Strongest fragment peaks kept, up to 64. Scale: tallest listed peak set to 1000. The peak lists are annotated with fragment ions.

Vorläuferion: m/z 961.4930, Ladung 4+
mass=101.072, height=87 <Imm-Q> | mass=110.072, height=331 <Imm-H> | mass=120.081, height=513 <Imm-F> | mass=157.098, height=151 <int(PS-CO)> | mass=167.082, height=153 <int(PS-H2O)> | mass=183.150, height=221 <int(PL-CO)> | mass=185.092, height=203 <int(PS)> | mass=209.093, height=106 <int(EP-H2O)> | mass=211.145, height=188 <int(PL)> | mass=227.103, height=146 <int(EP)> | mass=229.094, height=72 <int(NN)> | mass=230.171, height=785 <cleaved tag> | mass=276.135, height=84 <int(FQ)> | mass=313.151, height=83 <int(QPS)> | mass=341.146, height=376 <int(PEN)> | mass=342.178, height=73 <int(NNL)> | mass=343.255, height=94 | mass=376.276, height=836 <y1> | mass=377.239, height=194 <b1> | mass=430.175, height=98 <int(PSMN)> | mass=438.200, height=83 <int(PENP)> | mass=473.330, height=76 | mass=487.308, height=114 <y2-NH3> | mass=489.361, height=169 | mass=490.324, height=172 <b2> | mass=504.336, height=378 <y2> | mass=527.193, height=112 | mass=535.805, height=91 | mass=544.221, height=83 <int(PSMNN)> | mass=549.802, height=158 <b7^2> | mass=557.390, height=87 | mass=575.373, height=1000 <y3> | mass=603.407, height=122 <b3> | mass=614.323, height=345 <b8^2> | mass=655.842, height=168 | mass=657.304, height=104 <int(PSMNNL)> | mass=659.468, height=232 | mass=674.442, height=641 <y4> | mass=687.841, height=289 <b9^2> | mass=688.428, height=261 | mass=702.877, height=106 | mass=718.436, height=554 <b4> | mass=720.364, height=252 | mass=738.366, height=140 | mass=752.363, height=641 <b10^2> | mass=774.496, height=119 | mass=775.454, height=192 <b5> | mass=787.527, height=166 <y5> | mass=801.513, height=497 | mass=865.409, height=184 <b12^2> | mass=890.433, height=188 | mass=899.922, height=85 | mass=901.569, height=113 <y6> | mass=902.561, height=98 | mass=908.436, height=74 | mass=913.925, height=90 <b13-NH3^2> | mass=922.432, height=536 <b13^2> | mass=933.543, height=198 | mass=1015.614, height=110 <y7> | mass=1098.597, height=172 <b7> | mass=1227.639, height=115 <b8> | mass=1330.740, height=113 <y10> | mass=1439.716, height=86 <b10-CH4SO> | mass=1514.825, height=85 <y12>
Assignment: [TMT6plex]-FILDGWHEM[Oxidation]EPENPLFQPSPSMNNLVAQK[TMT6plex]
Chance of being right: 0.99
Runners-up: none in contention
PTMs: a TMT 6/10/11-plex tag on the N-terminus, oxidation on M9 and a TMT 6/10/11-plex tag on K29 | Formula: C168[13C]8H266N40[15N]2O50S2 | Monoisotopic mass: 3841.9213 Da | Precursor error: +5.6 ppm | Intensity explained: 79% | Backbone bonds with an ion: 20 of 28 | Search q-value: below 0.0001 | Protein match: Hydroxyacyl-coenzyme A dehydrogenase, mitochondrial (Hadh, Q61425) | Order not fixed by the main ion series: W6-H7, P11-E12, P14-Q17, P18-S19, P20-M22

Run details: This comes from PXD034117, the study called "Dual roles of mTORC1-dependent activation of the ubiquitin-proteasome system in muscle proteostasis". The sample analysed here came from Mus musculus. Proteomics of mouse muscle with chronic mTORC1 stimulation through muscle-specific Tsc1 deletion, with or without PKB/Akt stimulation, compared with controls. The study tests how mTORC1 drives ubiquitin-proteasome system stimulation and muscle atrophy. Sample conditions: material: skeletal muscle. For digestion, trypsin was used. Data were collected on Q Exactive HF.